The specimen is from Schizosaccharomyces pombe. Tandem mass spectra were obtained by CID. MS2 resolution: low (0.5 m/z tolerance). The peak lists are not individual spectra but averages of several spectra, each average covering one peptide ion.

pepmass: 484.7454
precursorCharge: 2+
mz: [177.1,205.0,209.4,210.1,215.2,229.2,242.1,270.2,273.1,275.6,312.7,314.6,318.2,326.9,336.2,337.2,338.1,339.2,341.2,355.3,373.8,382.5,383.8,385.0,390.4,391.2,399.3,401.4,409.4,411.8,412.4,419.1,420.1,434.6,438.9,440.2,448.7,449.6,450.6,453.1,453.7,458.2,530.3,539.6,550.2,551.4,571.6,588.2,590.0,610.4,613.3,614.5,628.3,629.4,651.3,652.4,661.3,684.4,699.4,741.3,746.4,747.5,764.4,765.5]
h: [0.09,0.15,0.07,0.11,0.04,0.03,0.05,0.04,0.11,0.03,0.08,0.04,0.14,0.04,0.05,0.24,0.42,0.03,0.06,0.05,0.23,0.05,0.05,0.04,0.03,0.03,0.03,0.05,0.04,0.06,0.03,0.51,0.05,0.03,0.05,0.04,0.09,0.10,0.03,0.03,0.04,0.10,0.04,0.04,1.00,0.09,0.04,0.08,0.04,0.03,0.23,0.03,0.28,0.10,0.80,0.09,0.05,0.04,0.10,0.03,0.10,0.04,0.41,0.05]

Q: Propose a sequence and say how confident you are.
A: GFLTPDYR [99%]

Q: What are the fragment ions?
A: a2 177.1; b2 205.0; b3 318.2; y2 338.1; y6-18^2+ 373.8; a4 391.2; b4 419.1; b4 isotope 420.1; y3 453.1; y4 550.2; b6-18 613.3; y5 651.3; y5 isotope 652.4; y6-18 746.4; y6-18 isotope 747.5; y6 764.4; y6 isotope 765.5

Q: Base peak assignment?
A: m/z 550.2 is assigned as y4, that is, the last 4 residues (PDYR), charge 1+.

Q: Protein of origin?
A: Uncharacterized protein C11D3.04c (SPAC11D3.04c, Q10083), residues 28 to 35.

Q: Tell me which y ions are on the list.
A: y2, y3, y4, y5 and y6.